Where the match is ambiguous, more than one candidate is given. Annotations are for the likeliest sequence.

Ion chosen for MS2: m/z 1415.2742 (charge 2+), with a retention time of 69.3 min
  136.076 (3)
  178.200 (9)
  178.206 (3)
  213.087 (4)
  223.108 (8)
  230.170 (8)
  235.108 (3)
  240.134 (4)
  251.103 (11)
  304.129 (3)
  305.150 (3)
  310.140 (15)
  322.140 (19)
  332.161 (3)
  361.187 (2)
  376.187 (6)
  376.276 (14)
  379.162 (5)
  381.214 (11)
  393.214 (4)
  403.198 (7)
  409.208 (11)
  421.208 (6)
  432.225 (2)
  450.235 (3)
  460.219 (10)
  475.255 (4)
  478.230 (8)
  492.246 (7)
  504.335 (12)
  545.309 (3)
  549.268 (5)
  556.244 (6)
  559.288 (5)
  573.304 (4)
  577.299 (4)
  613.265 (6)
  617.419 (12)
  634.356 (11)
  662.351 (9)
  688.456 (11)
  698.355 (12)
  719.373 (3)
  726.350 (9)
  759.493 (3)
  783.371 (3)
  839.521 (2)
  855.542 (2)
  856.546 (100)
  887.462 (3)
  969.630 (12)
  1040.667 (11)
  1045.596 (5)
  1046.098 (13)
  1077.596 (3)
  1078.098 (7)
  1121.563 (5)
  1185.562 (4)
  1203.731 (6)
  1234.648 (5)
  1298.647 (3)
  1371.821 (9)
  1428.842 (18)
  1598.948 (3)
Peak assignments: 136.076: imm(Y), 213.087: int. PD, 223.108: a2+, 230.170: intact tag, 235.108: int. YA, 240.134: int. PAA, 251.103: b2+, 304.129: b3-H2O+, 310.140: int. PPD, 322.140: b3+, 332.161: int. PAY, 376.276: y1+, 393.214: a4+, 403.198: b4-H2O+, 409.208: int. VPPD, 421.208: b4+, 504.335: y2+, 556.244: int. PPDVM[Oxidation], 559.288: b6-H2O+, 577.299: b6+, 613.265: int. PPDVM[Oxidation]G, 617.419: y3+, 688.456: y4+, 759.493: y5+, 839.521: y6-NH3+, 856.546: y6+, 969.630: y7+, 1040.667: y8+, 1045.596: y19-CH4SO++, 1077.596: y19++, 1203.731: y9+, 1371.821: y11+, 1428.842: y12+, 1598.948: y14+
Match: SYAVVGVPPDVM[Oxidation]GIGPAYAIPAALQK[TMT6plex]
Match confidence: probable, 85%
Runners-up: SYAVGVVPPDVM[Oxidation]GIGPAYAIPAALQK[TMT6plex] (unlikely, 10%)
The order of two neighbouring residues is in doubt.
Modifications: oxidation on M12 and a TMT 6/10/11-plex tag on K26 | Formula: C128[13C]4H210N29[15N]O36S | Theoretical neutral mass: 2828.5349 Da

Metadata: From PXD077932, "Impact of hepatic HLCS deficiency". Taxon: Mus musculus. Recorded for this sample: run type: fraction series; material: liver; genotype: Hlcs floxed; time: 24 h fasted; tmt mix: eGFP-injected control and iCre-injected Hlcs liver knockout; fraction: 6. Proteolytic enzyme: trypsin. Mass spectrometer Orbitrap Fusion Lumos, fragmentation HCD.